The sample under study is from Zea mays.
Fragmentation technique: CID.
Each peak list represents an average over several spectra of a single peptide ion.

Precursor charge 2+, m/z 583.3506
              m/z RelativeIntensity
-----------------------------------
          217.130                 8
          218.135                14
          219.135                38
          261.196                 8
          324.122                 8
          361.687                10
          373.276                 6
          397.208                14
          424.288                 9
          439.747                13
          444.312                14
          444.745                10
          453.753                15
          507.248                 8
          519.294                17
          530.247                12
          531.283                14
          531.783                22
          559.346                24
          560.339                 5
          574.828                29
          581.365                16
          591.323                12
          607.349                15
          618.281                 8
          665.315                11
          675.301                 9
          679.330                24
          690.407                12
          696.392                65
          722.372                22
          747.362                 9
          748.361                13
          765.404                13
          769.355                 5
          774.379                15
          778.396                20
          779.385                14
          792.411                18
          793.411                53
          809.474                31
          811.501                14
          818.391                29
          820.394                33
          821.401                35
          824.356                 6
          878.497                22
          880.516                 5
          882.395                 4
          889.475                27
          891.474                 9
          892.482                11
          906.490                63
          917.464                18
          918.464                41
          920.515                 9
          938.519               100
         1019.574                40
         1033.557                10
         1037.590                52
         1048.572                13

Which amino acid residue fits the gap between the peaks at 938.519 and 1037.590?
Observed 99.071, residue mass 99.068, matched to valine (V).

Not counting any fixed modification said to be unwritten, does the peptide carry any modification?
Negative.

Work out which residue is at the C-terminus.
K = lysine.

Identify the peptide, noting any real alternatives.
KVELHDALIK 0.99

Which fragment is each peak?
internal HDA (324.122), b6 2+ (361.687), y3 (373.276), b7 2+ (397.208), y4 (444.312), b8-H2O 2+ (444.745), b8 2+ (453.753), y9 2+ (519.294), prec-NH3 2+ (574.828), b5 (607.349), y6 (696.392), b6 (722.372), a7 (765.404), b7 (793.411), y7 (809.474), a8 (878.497), b8-NH3 (889.475), b8 (906.490), y8-H2O (920.515), y8 (938.519), b9 (1019.574), y9 (1037.590)